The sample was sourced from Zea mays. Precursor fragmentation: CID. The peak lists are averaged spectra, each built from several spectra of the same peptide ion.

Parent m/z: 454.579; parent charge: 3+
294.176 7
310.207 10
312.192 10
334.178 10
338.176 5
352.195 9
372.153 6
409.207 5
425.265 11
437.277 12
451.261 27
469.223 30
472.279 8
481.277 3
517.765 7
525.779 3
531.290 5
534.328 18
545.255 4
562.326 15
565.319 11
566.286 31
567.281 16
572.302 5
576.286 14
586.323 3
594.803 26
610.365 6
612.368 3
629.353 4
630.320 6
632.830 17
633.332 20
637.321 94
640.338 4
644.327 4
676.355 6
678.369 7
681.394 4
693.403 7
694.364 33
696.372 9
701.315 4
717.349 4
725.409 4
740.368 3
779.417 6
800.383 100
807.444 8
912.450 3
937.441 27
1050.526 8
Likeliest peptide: PLTLHYADIYR
Conf.: 99%
PTMs: none
Molecular formula: C64H96N16O17
Calculated mass: 1360.7139 Da
Cleavages seen: 9 of 10
Order not shown by the fragments: Y10-R11
Fragment assignments: b3-H2O 294.176; b3 312.192; int. TLH-H2O 334.178; y2 338.176; int. TLH 352.195; b4 425.265; y3 451.261; y7++ 469.223; a5 534.328; b5 562.326; y4 566.286; y9-H2O++ 567.281; y9++ 576.286; y10++ 632.830; y10++ 13C 633.332; y5 637.321; y6 800.383; y7 937.441; y8 1050.526